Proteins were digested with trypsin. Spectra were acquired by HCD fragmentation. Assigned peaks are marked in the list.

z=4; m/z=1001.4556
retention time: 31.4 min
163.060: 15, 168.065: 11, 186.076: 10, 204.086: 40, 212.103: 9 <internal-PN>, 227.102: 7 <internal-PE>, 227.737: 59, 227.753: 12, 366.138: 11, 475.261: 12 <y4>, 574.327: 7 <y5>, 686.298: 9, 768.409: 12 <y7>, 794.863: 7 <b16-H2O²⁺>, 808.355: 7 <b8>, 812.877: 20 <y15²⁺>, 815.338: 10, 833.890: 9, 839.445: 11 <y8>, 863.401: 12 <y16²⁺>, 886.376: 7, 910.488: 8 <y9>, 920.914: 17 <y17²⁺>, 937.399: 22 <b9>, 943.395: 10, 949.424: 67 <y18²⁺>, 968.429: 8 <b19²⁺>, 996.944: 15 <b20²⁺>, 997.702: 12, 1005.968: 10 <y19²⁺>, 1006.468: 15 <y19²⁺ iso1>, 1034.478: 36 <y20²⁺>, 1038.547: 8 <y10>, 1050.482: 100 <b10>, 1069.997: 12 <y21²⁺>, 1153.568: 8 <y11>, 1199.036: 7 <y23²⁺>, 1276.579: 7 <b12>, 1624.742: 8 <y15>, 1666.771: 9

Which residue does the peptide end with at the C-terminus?
R, that is, arginine.

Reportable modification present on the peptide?
Yes, it carries cyclisation to pyroglutamate on the N-terminus.

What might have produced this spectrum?
  (-17.03)-QATAQSHTEIPEGTTAEEAGIGDTPNMEDQAAGHVTQAR | high

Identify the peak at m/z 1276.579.
The annotation at m/z 1276.579 is b12, which stands for the first 12 residues (QATAQSHTEIPE), charge 1+.

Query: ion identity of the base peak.
The peak at m/z 1050.482 is the ion b10, which here means the first 10 residues (QATAQSHTEI), charge 1+.

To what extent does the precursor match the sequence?
The calculated m/z equals 1001.4556; accordingly, the error equals 0.0 ppm.